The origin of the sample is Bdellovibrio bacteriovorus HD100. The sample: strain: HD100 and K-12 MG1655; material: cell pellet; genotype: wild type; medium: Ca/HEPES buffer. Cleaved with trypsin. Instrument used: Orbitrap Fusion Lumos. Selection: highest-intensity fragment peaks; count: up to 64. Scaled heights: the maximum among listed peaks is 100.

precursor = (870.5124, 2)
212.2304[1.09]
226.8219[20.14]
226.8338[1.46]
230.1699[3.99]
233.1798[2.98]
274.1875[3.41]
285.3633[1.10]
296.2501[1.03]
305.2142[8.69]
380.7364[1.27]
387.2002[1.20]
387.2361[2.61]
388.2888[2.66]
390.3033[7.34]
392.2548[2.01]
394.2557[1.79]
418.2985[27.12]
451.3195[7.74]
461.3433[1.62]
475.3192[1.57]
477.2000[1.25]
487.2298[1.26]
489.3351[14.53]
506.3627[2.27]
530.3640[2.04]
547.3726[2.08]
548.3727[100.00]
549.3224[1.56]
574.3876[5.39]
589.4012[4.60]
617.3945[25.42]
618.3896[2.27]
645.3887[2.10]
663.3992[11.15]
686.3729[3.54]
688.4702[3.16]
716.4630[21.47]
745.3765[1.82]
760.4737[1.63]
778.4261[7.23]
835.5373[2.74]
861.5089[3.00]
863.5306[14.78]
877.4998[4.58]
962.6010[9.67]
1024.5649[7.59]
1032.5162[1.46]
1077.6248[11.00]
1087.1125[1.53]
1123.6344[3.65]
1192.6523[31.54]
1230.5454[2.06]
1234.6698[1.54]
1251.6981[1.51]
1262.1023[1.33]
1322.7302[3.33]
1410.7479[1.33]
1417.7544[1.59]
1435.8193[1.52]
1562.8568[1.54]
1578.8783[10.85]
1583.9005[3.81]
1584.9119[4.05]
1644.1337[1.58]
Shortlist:
1) [+304.2071]-LAQVFVDDPK[+304.2071]: 0.99
Mods: a TMTpro tag on the N-terminus and a TMTpro tag on K10 | Mass error: -0.7 ppm | Bonds covered: 9 of 9 | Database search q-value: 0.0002 | Protein match: 3-deoxy-manno-octulosonate cytidylyltransferase (kdsB, Q6MPP1) | Species: Bdellovibrio bacteriovorus | Neutral mass: 1739.010 Da | Residues the ladder does not order: none
Ions assigned:
- y2, 548.37
- b8, 1192.65
- b1, 418.30
- b3, 617.39
- b4, 716.46
- b5, 863.53
- b2, 489.34
- y3, 663.40
- b7, 1077.62
- b6, 962.60
- tag ion, 305.21
- y1, 451.32
- y6, 1024.56
- a1, 390.30
- y4, 778.43
- a3, 589.40
- y5, 877.50
- y7, 1123.63
- y9, 1322.73
- a4, 688.47
- parent-H2O++, 861.51
- a5, 835.54
- y3-H2O, 645.39
- y2-H2O, 530.36
- a2, 461.34
- y8-NH3, 1234.67
- y8, 1251.70
- int(FVDD), 477.20